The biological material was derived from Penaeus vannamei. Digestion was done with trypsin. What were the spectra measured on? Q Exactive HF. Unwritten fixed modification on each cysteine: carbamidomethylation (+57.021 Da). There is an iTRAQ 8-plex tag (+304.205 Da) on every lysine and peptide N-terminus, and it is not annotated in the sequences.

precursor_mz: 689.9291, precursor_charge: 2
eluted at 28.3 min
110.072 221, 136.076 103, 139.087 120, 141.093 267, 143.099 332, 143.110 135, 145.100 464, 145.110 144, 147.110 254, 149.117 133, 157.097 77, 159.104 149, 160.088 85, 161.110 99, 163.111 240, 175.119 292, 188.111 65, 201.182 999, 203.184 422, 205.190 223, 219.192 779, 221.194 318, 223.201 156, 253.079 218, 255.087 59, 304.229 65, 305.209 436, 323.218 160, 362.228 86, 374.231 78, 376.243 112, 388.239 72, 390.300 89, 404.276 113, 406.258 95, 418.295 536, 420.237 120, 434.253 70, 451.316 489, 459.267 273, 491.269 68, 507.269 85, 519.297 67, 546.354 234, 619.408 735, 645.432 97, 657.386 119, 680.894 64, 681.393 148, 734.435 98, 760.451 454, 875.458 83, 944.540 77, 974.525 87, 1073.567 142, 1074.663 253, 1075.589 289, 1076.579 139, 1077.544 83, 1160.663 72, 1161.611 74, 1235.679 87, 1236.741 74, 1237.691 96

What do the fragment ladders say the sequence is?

Charge 2+ and m/z 689.9291 put the neutral mass of the precursor at 1377.844 Da.

Start at 19.018 (water plus a proton) and follow the y series from the C-terminus:
y1 451.316: +432.298 = K(+304.21)
y3 619.408: +168.092 = a gap consistent with A + P
y4 734.435: +115.027 = D
Between the last y ion and the whole peptide (MH+): 644.42 = an unread stretch

Starting from a proton (1.007), the b series reads from the N-terminus:
b1 418.295: +417.288 = L/I with the terminal +304.21
b2 546.354: +128.059 = Q
b4 760.451: +214.097 = a gap consistent with D + V
From the last b ion to the whole peptide (MH+ - H2O): 600.39 = an unread stretch

The complement of y 734.435 lies 99.07 from b 546.354: V

Reading, N- to C-terminus: LQVD{168.092}K (unresolved stretches are given as masses). I and L are not distinguished.

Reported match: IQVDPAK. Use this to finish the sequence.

168.092 Da is PA, whose residues add up to 168.090.
Total: 1377.844 Da calculated, 1377.844 Da from the precursor.

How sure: 0.98
Fragment assignments:
390.30 a1+
418.30 b1+
451.32 y1+
546.35 b2+
619.41 y3+
734.44 y4+
760.45 b4+
944.54 y6-NH3+